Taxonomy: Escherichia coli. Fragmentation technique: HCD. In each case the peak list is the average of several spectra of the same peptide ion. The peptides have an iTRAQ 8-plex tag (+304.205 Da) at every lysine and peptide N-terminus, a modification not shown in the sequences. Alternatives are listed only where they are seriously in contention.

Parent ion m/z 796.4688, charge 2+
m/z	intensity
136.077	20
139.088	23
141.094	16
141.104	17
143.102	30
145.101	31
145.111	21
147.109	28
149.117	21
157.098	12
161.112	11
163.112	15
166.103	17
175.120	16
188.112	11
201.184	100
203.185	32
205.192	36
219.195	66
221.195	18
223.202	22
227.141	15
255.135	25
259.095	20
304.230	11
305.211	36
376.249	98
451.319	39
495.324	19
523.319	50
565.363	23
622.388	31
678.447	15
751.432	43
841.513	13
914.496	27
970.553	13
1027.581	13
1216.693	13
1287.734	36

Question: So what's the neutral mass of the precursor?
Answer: The neutral mass is 1590.923 Da, from (m/z − 1.00728) × 2.

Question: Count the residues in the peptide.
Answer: Residue count: 8.

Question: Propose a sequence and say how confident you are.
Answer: {"AFVEYLNK": "secure, 99%"}

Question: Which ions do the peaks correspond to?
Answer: 376.25: b1, 523.32: b2, 751.43: b4, 451.32: y1, 305.21: tag ion, 622.39: b3, 914.50: b5, 565.36: y2, 136.08: imm Y, 495.32: a2, 678.45: y3, 970.55: y5, 1027.58: b6, 1216.69: y7, 841.51: y4

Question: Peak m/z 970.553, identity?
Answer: Peak at m/z 970.553, assigned y5: the last 5 residues (EYLNK), charge 1+.

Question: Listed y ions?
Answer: y1, y2, y3, y4, y5 and y7.

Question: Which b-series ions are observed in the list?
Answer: b1, b2, b3, b4, b5 and b6.